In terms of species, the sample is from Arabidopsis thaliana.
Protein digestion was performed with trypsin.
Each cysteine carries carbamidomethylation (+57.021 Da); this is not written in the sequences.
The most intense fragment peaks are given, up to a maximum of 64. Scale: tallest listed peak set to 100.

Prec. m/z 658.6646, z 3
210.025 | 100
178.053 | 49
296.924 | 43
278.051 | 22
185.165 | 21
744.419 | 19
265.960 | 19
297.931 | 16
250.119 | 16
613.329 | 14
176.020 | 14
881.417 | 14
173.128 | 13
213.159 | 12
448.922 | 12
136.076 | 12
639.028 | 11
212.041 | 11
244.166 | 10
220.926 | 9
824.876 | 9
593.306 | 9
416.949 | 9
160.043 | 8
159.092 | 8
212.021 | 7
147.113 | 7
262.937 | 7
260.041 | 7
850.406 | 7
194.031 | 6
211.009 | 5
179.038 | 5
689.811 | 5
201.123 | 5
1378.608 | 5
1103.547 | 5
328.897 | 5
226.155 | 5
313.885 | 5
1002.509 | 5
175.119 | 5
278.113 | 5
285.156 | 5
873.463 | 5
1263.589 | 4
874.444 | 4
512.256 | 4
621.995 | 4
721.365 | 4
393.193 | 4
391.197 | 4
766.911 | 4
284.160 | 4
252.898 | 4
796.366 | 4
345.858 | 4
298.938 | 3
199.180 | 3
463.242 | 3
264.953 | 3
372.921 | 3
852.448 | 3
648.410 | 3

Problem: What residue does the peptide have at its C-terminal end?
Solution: Arginine (R)

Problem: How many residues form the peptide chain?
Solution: 17 amino acid residues.

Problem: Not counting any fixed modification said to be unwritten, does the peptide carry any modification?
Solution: Modifications to report: none.

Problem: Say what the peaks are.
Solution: 175.119 [y1], 463.242 [y3], 744.419 [y6], 873.463 [y7], 1002.509 [y8], 1103.547 [y9], 1263.589 [y10], 1378.608 [y11], 689.811 [y11^2], 796.366 [y13^2], 824.876 [y14^2], 881.417 [y15^2], 213.159 [b2], 185.165 [a2]

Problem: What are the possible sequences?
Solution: VLLGNVDCTEEPALCKR
Probability: 99%

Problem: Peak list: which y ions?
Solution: y1, y3, y6, y7, y8, y9, y10, y11, y13, y14 and y15.